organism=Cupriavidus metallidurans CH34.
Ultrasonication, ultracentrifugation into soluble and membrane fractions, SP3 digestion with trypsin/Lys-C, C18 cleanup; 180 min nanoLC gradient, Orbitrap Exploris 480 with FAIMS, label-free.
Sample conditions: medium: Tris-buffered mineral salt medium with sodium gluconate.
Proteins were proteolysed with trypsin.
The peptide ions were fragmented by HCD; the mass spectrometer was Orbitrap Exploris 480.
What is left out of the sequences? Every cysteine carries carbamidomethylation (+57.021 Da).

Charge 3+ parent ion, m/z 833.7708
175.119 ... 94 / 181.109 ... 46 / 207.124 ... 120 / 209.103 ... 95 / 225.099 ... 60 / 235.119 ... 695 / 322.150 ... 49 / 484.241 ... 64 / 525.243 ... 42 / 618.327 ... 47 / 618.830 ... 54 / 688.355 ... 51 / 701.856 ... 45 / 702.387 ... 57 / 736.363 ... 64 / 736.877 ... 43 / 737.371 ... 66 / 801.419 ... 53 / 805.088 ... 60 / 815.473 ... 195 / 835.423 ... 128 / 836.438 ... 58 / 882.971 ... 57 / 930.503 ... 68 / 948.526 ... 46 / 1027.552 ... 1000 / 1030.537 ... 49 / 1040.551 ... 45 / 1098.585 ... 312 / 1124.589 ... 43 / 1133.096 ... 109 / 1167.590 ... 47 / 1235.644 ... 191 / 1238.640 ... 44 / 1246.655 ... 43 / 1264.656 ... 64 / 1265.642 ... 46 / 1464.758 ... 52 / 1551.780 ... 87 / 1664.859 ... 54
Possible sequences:
1) PHSVDTVVLSTQHAPDISQAQIR (high)
Modified residues: none; Formula: C107H175N33O36; Precursor error: +1.1 ppm; Backbone bonds with an ion: 14 of 22; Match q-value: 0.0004; Taxon: Cupriavidus metallidurans; Order not shown by the fragments: V4-V7, T11-Q12, S18-I22
Fragment annotation:
ion	m/z
y_1+	175.119
HA-CO internal	181.109
a_2+	207.124
HA internal	209.103
HS internal	225.099
b_2+	235.119
b_3+	322.150
y_11++	618.327
y_11++ 13C	618.830
y_6+	702.387
b_7+	736.363
b_14++	736.877
y_22+++	801.419
y_7+	815.473
b_8+	835.423
y_8+	930.503
b_9+	948.526
y_9+	1027.552
y_10+	1098.585
y_21-NH3++	1124.589
y_21++	1133.096
y_11+	1235.644
b_12-H2O+	1246.655
b_12+	1264.656
y_13+	1464.758
y_14+	1551.780
y_15+	1664.859